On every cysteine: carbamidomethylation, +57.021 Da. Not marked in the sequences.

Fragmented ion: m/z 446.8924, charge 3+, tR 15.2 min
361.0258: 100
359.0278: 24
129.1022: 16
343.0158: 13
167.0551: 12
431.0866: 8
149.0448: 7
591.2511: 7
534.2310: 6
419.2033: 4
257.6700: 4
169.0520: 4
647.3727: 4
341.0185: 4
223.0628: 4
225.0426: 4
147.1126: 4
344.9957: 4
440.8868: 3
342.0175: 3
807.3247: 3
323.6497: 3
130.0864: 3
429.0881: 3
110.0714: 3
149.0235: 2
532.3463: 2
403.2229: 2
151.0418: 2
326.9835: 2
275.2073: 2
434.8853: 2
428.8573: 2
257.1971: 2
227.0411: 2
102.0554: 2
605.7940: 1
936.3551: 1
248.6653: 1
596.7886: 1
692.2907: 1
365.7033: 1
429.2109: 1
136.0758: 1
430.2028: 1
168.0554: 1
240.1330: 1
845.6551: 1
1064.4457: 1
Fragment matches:
129.1022 y1-H2O
257.6700 y5-H2O(2+)
647.3727 y6
147.1126 y1
440.8868 p-H2O(3+)
807.3247 b7
130.0864 y1-NH3
532.3463 y5
275.2073 y2
257.1971 y2-H2O
102.0554 immonium E
596.7886 b11(2+)
692.2907 b6
1064.4457 b10
Sequences that fit:
- SFERGDDISGKK [strong]
Modified residues: none | Formula: C56H91N17O21 | Monoisotopic mass: 1337.6575 Da | Precursor error: -1.6 ppm | Intensity explained: 17% | Backbone bonds with an ion: 4 of 11 | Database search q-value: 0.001 | Protein: Putative tyrosine carboxypeptidase MATCAP2 (Matcap2, Q7TQE7) | Protein positions: 175-186 | Organism: Mus musculus | Precursor neutral mass: 1337.655 Da

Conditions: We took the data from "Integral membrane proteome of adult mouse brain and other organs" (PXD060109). Organism of origin: Mus musculus. The digestion used trypsin.